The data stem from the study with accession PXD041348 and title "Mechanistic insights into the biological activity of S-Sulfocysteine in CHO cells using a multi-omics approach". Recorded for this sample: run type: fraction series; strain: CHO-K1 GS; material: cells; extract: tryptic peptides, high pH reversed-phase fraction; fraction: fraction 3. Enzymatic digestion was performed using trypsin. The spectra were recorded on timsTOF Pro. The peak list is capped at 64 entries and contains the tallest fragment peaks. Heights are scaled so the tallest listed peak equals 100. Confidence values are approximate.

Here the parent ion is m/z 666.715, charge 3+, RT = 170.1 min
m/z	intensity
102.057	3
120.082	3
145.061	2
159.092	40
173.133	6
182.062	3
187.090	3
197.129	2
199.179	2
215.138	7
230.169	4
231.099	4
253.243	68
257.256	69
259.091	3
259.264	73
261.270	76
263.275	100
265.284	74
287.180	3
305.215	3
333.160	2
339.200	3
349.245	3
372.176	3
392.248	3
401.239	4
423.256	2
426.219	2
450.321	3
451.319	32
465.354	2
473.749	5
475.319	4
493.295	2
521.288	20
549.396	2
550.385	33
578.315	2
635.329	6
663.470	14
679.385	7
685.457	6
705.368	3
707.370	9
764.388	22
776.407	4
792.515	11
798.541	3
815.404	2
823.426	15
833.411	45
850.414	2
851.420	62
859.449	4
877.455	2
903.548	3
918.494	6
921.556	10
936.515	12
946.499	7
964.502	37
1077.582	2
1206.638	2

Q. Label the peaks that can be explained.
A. 159.092 immonium W | 305.215 cleaved tag | 372.176 int LEE | 392.248 b1 | 451.319 y1 | 493.295 a2 | 521.288 b2 | 550.385 y2 | 663.470 y3 | 707.370 b3 | 764.388 b4 | 792.515 y4 | 823.426 a5 | 833.411 b5-H2O | 851.420 b5 | 903.548 y5-H2O | 921.556 y5 | 936.515 a6 | 946.499 b6-H2O | 964.502 b6 | 1077.582 b7 | 1206.638 b8

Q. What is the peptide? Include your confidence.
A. {"[TMTpro]-SEWGSLLEELVK[TMTpro]": "firm"}

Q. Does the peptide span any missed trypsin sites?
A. No missed cleavages.

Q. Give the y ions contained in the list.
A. y1, y2, y3, y4 and y5.

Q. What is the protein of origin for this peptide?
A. ATP-dependent 6-phosphofructokinase (Pfkl, A0A8C2M7T8), residues 130 to 141; number of other genes with the same peptide: 1.

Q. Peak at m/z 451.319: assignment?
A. m/z 451.319 is due to y1, that is, the last residue (K), charge 1+.